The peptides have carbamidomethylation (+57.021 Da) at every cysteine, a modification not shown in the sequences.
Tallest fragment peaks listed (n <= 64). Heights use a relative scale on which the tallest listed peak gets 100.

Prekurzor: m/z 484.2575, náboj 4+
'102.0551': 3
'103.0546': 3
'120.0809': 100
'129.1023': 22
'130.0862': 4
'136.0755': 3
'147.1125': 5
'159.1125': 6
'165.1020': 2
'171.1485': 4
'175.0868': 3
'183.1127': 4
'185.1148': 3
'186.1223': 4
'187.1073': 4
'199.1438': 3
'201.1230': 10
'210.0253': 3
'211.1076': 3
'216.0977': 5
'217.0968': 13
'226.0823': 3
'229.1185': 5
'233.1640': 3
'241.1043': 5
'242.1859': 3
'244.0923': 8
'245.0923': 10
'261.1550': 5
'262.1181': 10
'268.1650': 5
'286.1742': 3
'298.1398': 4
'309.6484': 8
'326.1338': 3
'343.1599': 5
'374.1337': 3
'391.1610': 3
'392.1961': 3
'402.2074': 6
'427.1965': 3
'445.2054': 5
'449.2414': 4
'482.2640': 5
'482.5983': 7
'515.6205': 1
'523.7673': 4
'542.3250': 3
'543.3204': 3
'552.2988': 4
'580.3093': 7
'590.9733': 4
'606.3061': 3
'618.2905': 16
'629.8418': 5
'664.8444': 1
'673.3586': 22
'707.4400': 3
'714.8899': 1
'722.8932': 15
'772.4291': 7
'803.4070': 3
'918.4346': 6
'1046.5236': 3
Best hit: FNEVVSVLKDGKPEMNK (99%)
Mods: none; Error: +1.5 ppm; Intensity explained: 82%; Bond coverage: 13 of 16; Measured neutral mass: 1933.001 Da
Assigned peaks: 102.0551 Imm-E, 120.0809 Imm-F, 129.1023 y1-H2O, 130.0862 y1-NH3, 147.1125 y1, 159.1125 int. VS-CO, 171.1485 int. VV-CO, 186.1223 int. GK, 187.1073 int. VS, 199.1438 int. VV, 201.1230 int. EV-CO, 211.1076 int. EV-H2O, 216.0977 int. NE-CO, 226.0823 int. NE-H2O, 229.1185 int. EV, 242.1859 int. LK, 244.0923 int. NE, 245.0923 b2-NH3, 261.1550 y2, 262.1181 b2, 268.1650 int. VVS-H2O, 286.1742 int. VVS, 309.6484 y5(2+), 343.1599 int. NEV, 374.1337 b3-NH3, 391.1610 b3, 392.1961 y3, 402.2074 y7(2+), 449.2414 y12(3+), 482.2640 y13(3+), 482.5983 y13(3+) M+1, 523.7673 y9(2+), 580.3093 y10(2+), 618.2905 y5, 629.8418 y11(2+), 664.8444 y12-NH3(2+), 673.3586 y12(2+), 722.8932 y13(2+), 772.4291 y14(2+), 803.4070 y7, 918.4346 y8, 1046.5236 y9

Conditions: The sample was prepared from Homo sapiens. Recorded for this sample: strain: HUVEC; material: endothelial cell lysate immunoprecipitate; genotype: p130Cas 15F mutant overexpression; treatment: VEGF; time: 60 min; extract: p130Cas IP; method: nanoLC-MS/MS Q Exactive, label-free DDA. Proteolytic enzyme: trypsin. Peptide fragmentation: HCD.